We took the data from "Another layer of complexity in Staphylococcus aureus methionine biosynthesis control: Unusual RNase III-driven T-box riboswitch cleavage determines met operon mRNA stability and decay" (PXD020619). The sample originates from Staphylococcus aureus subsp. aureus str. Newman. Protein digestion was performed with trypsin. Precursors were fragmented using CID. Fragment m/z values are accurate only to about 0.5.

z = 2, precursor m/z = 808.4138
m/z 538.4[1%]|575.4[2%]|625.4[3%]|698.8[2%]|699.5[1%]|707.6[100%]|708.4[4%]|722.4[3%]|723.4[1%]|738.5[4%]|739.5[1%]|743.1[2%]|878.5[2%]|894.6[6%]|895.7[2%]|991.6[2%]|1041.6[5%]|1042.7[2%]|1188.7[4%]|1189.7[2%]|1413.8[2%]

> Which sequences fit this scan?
{"MAPQFFGVISDYLK": "99%"}

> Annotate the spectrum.
y4 at 538.4, b5 at 575.4, y5 at 625.4, y12^2 at 707.6, b6 at 722.4, b6 isotope at 723.4, y6 at 738.5, y6 isotope at 739.5, y13^2 at 743.1, b8 at 878.5, y8 at 894.6, y8 isotope at 895.7, b9 at 991.6, y9 at 1041.6, y9 isotope at 1042.7, y10 at 1188.7, y10 isotope at 1189.7, y12 at 1413.8

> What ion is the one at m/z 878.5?
m/z 878.5 = b8; the first 8 residues (MAPQFFGV), charge 1+.

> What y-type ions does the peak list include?
y4, y5, y6, y8, y9, y10, y12 and y13.